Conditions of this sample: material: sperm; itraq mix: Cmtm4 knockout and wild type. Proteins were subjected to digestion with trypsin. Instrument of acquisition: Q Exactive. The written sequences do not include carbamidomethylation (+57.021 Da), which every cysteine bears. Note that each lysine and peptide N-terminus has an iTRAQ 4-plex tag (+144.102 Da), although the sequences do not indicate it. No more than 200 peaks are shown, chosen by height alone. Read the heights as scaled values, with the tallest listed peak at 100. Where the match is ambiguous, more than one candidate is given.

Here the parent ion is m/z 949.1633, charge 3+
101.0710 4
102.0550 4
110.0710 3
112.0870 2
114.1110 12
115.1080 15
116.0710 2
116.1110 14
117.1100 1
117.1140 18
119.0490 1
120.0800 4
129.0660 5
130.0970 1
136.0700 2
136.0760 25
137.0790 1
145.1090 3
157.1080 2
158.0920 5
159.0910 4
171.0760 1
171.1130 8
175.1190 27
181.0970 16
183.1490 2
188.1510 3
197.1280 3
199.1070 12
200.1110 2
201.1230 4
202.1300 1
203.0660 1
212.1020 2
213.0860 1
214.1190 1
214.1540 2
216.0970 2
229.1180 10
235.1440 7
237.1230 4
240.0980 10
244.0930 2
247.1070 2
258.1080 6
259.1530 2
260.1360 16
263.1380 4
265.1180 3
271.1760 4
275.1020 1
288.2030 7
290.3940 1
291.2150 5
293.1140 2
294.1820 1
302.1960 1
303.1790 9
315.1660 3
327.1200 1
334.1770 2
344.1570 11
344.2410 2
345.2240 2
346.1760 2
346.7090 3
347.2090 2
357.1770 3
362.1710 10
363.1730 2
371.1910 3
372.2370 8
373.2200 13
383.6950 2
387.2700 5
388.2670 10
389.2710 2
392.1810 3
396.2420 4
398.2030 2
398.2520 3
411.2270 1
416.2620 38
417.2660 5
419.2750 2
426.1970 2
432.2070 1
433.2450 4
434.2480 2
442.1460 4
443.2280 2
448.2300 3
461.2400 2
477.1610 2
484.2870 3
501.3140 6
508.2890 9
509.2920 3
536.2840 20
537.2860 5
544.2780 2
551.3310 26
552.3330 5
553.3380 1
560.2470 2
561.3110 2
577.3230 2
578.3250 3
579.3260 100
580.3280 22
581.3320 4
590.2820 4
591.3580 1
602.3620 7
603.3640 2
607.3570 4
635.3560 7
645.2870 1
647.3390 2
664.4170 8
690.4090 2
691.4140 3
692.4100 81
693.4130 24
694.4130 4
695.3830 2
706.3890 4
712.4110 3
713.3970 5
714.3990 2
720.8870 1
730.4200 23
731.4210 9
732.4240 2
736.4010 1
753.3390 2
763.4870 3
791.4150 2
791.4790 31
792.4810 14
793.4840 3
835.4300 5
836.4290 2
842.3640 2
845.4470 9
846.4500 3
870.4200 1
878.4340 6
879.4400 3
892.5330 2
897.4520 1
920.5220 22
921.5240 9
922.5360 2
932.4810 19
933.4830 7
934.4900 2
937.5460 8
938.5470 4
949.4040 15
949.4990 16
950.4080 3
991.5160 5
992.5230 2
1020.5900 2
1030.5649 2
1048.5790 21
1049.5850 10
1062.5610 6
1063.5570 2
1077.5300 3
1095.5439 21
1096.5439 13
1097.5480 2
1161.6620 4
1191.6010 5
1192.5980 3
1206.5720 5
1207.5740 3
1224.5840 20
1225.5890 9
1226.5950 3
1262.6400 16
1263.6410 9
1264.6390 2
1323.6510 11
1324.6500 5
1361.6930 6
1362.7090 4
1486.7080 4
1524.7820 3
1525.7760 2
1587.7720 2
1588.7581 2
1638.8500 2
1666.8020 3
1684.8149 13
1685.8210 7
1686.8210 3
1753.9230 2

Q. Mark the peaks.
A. 175.1190 [y1 +R]; 288.2030 [y2 +L]; 387.2700 [y3 +V]; 501.3140 [y4 +N]; 602.3620 [y5 +T]; 730.4200 [y6 +Q]; 845.4470 [y7 +D]; 932.4810 [y8 +S]; 1095.5439 [y9 +Y]; 1224.5840 [y10 +E]; 1323.6510 [y11 +V]; 1486.7080 [y12 +Y]; 1587.7720 [y13 +T]; 1684.8149 [y14 +P]; 1077.5300 [y18++]; 202.1300 [b1 +G]; 303.1790 [b2 +T]; 416.2620 [b3 +L]; 579.3260 [b4 +Y]; 692.4100 [b5 +I]; 791.4790 [b6 +V]; 920.5220 [b7 +E]; 1048.5790 [b8 +Q]; 1161.6620 [b9 +I]; 157.1080 [y1-H2O]; 158.0920 [y1-NH3]; 271.1760 [y2-NH3]; 484.2870 [y4-NH3]; 712.4110 [y6-H2O]; 713.3970 [y6-NH3]; 1206.5720 [y10-H2O]; 1666.8020 [y14-H2O]; 398.2520 [b3-H2O]; 561.3110 [b4-H2O]; 1030.5649 [b8-H2O]; 388.2670 [a3]; 551.3310 [a4]; 664.4170 [a5]; 763.4870 [a6]; 1020.5900 [a8]; 171.1130 [int. PT-CO]; 181.0970 [int. PT-H2O]; 199.1070 [int. PT]; 201.1230 [int. VE-CO]; 203.0660 [int. SD]; 214.1190 [int. NV]; 216.0970 [int. TN]; 229.1180 [int. VE]; 235.1440 [int. YV-CO]; 237.1230 [int. TY-CO]; 240.0980 [int. EQ-H2O]; 244.0930 [int. DQ]; 247.1070 [int. TY-H2O]; 258.1080 [int. EQ]; 263.1380 [int. YV]; 265.1180 [int. TY]; 275.1020 [int. EY-H2O]; 293.1140 [int. EY]; 315.1660 [int. TNV]; 344.1570 [int. QTN]; 357.1770 [int. VEQ]; 362.1710 [int. PTY]; 371.1910 [int. EQI]; 392.1810 [int. YVE]; 443.2280 [int. QTNV]; 461.2400 [int. PTYV]; 590.2820 [int. PTYVE]; 101.0710 [immonium Q]; 102.0550 [immonium E]; 112.0870 [immonium R-NH3]; 136.0760 [immonium Y]; 145.1090 [intact tag]; 114.1110 [reporter]; 115.1080 [reporter]; 116.1110 [reporter]; 117.1100 [reporter]; 117.1140 [reporter]; 137.0790 [immonium Y M+1]; 200.1110 [int. PT M+1]; 363.1730 [int. PTY M+1]; 389.2710 [a3 M+1]; 417.2660 [b3 M+1]; 552.3330 [a4 M+1]; 553.3380 [a4 M+2]; 580.3280 [b4 M+1]; 581.3320 [b4 M+2]; 603.3640 [y5 M+1]; 693.4130 [b5 M+1]; 694.4130 [b5 M+2]; 714.3990 [y6-NH3 M+1]; 731.4210 [y6 M+1]; 732.4240 [y6 M+2]; 792.4810 [b6 M+1]; 793.4840 [b6 M+2]; 846.4500 [y7 M+1]; 921.5240 [b7 M+1]; 933.4830 [y8 M+1]; 934.4900 [y8 M+2]; 1049.5850 [b8 M+1]; 1096.5439 [y9 M+1]; 1097.5480 [y9 M+2]; 1207.5740 [y10-H2O M+1]; 1225.5890 [y10 M+1]; 1226.5950 [y10 M+2]; 1324.6500 [y11 M+1]; 1685.8210 [y14 M+1]; 1686.8210 [y14 M+2]

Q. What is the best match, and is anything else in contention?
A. GTLYIVEQIPTYVEYSDQTNVLR
Estimated probability: 99%
Competing matches: none